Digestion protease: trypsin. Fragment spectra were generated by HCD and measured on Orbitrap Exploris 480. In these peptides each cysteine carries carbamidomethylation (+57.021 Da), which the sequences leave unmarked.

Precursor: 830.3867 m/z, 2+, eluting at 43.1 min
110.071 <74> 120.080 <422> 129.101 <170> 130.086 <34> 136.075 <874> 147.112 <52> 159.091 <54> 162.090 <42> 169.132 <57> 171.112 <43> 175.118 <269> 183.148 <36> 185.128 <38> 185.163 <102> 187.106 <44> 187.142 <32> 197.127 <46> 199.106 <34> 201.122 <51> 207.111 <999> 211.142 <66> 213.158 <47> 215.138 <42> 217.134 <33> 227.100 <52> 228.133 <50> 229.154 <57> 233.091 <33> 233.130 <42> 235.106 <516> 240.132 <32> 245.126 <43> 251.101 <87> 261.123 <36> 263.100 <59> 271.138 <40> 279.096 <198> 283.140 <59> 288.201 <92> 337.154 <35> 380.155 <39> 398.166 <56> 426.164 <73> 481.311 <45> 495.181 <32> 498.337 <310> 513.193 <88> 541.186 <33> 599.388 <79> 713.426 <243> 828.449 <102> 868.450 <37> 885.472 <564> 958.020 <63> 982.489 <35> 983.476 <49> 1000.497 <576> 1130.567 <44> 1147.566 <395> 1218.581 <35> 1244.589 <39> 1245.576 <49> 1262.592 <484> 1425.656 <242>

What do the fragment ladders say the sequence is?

The uncharged mass of the precursor at m/z 830.3867 (2+) is 1658.759 Da.

y-ion series, C-terminus onward, starting at 19.018 (water plus a proton):
y1 175.118: +156.100 = R
y2 288.201: +113.083 = L/I
y4 498.337: +210.136 = a gap that may be L/I + P (this step gives no order)
y5 599.388: +101.051 = T
y6 713.426: +114.038 = N
y7 828.449: +115.023 = D
y8 885.472: +57.023 = G
y9 1000.497: +115.025 = D
y10 1147.566: +147.069 = F
y11 1262.592: +115.026 = D
y12 1425.656: +163.064 = Y
Delta (MH+ - last y): 234.11 = a gap that may be A + Y, or F + S, or H + P (this step gives no order)

In the b series, reading runs from the N-terminus and begins at a proton (1.007):
b2 235.106: +234.099 = a gap that may be A + Y, or F + S, or H + P (this step gives no order)
b3 398.166: +163.060 = Y
b4 513.193: +115.027 = D

Sequence with mass gaps: (234.099 Da)YDFDGDNT(210.136 Da)LR. Leu and Ile weigh the same, so both are written L.

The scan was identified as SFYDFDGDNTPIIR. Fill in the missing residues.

- SF: calculated 234.100, observed 234.099
- PI: calculated 210.137, observed 210.136
Calculated mass 1658.758 Da; observed 1658.759 Da.

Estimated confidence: 0.99
Peaks accounted for:
207.11,a_2+
136.08,imm. Y
1000.50,y_9+
885.47,y_8+
235.11,b_2+
1262.59,y_11+
120.08,imm. F
1147.57,y_10+
498.34,y_4+
175.12,y_1+
713.43,y_6+
1425.66,y_12+
279.10,internal YD
828.45,y_7+
288.20,y_2+
513.19,b_4+
251.10,internal YD-CO
599.39,y_5+
426.16,internal FYD
211.14,internal PI
263.10,internal DF
398.17,b_3+
983.48,y_9-NH3+
1245.58,y_11-NH3+
481.31,y_4-NH3+
171.11,internal TP-CO
380.16,b_3-H2O+
1244.59,y_11-H2O+
868.45,y_8-NH3+
183.15,internal PI-CO
982.49,y_9-H2O+
199.11,internal TP
541.19,internal YDFD
495.18,b_4-H2O+